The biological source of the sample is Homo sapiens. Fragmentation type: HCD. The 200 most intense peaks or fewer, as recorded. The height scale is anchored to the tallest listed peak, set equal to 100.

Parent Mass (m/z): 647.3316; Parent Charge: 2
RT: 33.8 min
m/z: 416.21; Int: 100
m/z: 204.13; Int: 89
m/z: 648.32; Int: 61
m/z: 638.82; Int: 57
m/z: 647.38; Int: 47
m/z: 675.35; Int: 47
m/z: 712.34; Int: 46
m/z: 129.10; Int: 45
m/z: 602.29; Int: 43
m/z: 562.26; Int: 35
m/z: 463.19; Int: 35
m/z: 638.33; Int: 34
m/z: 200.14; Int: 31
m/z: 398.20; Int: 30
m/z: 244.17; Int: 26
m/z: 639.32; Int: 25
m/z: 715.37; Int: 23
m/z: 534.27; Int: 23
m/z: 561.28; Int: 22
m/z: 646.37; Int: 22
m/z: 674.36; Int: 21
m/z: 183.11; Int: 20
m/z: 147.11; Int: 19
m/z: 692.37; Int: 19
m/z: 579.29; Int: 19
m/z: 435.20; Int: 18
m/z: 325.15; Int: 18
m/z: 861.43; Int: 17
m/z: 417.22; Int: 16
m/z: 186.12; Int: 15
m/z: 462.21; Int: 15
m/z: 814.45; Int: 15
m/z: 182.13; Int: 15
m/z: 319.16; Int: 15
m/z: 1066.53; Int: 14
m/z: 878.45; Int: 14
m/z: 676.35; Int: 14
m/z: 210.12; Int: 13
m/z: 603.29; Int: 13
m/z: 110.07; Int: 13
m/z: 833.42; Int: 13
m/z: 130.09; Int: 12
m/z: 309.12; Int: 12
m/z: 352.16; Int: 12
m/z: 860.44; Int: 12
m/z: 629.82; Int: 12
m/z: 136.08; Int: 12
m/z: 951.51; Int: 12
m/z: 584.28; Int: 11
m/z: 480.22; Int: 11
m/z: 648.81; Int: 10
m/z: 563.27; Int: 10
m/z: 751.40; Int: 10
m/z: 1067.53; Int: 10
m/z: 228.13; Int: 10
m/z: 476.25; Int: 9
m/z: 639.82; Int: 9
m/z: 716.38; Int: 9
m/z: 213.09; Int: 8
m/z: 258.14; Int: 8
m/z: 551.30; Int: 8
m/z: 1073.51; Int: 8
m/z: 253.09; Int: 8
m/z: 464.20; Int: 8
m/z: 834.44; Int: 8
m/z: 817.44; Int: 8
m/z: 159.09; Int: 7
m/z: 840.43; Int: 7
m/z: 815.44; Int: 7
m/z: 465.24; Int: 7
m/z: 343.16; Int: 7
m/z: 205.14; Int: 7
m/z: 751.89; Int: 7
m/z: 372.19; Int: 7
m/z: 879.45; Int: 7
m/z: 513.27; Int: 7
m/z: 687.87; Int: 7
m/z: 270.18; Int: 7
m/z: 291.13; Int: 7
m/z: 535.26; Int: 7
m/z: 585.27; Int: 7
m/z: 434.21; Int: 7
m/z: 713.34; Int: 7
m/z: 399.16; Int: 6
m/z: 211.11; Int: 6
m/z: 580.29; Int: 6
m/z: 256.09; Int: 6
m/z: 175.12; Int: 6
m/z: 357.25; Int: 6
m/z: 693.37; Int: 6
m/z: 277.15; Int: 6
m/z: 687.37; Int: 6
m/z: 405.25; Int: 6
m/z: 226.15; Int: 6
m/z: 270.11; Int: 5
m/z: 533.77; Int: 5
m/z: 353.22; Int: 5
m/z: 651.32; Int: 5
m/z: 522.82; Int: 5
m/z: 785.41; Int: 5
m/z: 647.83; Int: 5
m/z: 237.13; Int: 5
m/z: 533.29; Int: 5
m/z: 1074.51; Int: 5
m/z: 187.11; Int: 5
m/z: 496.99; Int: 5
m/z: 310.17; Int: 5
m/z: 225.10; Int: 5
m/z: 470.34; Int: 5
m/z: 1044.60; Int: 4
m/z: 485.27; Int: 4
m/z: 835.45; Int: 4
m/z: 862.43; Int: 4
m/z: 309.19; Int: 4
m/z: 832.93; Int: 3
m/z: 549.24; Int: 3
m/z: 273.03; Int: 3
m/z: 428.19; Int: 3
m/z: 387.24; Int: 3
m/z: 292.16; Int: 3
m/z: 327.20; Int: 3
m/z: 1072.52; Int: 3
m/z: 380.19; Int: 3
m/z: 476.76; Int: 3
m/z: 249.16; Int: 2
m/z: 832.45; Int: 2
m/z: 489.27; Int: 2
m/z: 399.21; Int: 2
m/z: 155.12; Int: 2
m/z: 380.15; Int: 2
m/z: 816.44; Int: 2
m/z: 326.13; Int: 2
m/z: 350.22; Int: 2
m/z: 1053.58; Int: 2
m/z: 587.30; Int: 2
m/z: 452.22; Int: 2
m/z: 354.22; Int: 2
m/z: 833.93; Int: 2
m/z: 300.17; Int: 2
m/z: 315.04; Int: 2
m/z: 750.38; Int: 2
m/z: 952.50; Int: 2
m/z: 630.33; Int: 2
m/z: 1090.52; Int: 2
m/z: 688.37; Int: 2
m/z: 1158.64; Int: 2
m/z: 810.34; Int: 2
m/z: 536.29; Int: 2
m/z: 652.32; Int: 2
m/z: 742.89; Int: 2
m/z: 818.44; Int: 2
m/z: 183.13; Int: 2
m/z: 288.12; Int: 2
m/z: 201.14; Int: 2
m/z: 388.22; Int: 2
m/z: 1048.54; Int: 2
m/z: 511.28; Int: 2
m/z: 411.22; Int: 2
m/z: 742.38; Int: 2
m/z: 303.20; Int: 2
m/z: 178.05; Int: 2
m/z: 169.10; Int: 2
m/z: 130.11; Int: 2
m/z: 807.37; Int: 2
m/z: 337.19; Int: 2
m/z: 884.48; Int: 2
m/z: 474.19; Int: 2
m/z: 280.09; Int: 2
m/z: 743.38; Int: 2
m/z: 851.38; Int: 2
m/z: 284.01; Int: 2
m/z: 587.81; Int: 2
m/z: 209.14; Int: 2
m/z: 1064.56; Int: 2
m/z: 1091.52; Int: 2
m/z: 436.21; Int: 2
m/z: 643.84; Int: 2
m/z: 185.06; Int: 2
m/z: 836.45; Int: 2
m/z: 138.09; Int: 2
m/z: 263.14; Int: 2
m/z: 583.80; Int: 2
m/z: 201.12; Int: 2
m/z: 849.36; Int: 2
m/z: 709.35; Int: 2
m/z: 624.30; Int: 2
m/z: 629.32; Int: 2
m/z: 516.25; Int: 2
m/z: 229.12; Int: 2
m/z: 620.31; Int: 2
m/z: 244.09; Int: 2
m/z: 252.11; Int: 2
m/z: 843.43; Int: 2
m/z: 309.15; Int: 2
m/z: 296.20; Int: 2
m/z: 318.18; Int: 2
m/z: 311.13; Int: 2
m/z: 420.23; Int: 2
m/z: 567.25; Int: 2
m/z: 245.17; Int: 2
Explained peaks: 110.07: imm. H; 129.10: y1-H2O; 130.09: y1-NH3; 130.11: y1-H2O+i; 147.11: y1; 159.09: imm. W; 186.12: y2-H2O; 187.11: y2-NH3; 200.14: a2; 201.14: a2+i; 204.13: y2; 205.14: y2+i; 209.14: int. HV-CO; 210.12: b2-H2O; 211.11: b2-NH3; 213.09: int. PD; 225.10: int. DH-CO; 228.13: b2; 237.13: int. HV; 253.09: int. DH; 270.11: int. PDG; 300.17: int. IW; 319.16: y3; 325.15: b3-H2O; 326.13: b3-NH3; 343.16: b3; 350.22: int. HVI; 352.16: int. VDH; 398.20: y4-H2O; 399.16: int. WPD; 399.21: y4-H2O+i; 416.21: y4; 417.22: y4+i; 452.22: a4; 462.21: b4-H2O; 463.19: b4-NH3; 464.20: b4-NH3+i; 465.24: int. DHVI; 476.25: y8^2; 476.76: y8^2+i; 480.22: b4; 533.77: y9^2; 536.29: int. HVIW; 551.30: a5; 561.28: b5-H2O; 562.26: b5-NH3; 563.27: b5-NH3+i; 579.29: b5; 580.29: b5+i; 584.28: y5-H2O; 585.27: y5-NH3; 602.29: y5; 603.29: y5+i; 638.33: prec-H2O^2; 638.82: prec-NH3^2; 639.32: prec-NH3^2+i; 639.82: prec-NH3^2+2i; 674.36: b6-H2O; 675.35: b6-NH3; 676.35: b6-NH3+i; 692.37: b6; 693.37: b6+i; 715.37: y6; 716.38: y6+i; 814.45: y7; 815.44: y7+i; 816.44: y7+2i; 860.44: b7-H2O; 861.43: b7-NH3; 862.43: b7-NH3+i; 878.45: b7; 879.45: b7+i; 951.51: y8; 952.50: y8+i; 1066.53: y9; 1067.53: y9+i; 1072.52: b9-H2O; 1073.51: b9-NH3; 1074.51: b9-NH3+i; 1090.52: b9; 1091.52: b9+i
Peptide: QVDHVIWPDGK [almost certain, 99%]
PTMs: none
Precursor mass error: -2.1 ppm
Bond coverage: 9 of 10
Precursor neutral mass: 1292.649 Da
Order taken from the database: Q1-V2